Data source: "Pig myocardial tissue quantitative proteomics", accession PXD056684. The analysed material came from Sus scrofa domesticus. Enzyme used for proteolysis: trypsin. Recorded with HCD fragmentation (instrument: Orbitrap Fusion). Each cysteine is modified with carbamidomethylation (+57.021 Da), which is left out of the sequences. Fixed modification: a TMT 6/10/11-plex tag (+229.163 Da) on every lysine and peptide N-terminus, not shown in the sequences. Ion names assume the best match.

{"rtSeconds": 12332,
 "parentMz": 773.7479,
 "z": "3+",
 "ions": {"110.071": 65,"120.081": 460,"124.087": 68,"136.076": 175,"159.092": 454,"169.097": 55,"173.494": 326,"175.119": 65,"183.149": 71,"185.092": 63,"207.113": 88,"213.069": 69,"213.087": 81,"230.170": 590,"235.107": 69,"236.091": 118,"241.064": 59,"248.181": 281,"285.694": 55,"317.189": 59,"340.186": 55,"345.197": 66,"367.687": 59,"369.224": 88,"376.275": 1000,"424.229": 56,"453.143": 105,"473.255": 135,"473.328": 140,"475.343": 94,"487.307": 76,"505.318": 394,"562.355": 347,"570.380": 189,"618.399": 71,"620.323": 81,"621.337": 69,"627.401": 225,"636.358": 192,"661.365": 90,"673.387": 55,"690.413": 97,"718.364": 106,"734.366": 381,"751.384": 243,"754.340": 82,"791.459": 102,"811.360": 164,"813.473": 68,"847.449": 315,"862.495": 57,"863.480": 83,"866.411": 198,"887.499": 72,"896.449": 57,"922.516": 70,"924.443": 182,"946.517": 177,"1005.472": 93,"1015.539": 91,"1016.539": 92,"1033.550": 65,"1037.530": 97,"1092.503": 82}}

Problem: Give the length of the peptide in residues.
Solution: Residues: 17.

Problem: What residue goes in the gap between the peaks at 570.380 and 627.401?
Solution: The two peaks differ by 57.021; this matches glycine (G), residue mass 57.021.

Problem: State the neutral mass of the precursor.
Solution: First m/z − 1.00728, then × 3: 2318.222 Da.

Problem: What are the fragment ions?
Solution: [(376.275, "y1"), (473.328, "y2"), (570.380, "y3"), (285.694, "y3++"), (627.401, "y4"), (813.473, "y5"), (718.364, "b4"), (1005.472, "b7"), (1092.503, "b8"), (159.092, "imm W"), (230.170, "whole tag")]

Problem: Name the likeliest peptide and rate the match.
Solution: {"MEEVTADSITLSWGPPK": "99%"}
Likely also present: DQFNLVSFSGEATQWK (3+), giving b2 473.255, y2 562.355, b3 620.323, y3 690.413, b4 734.366, y4 791.459, b5 847.449, y5 862.495, b6 946.517, b7 1033.550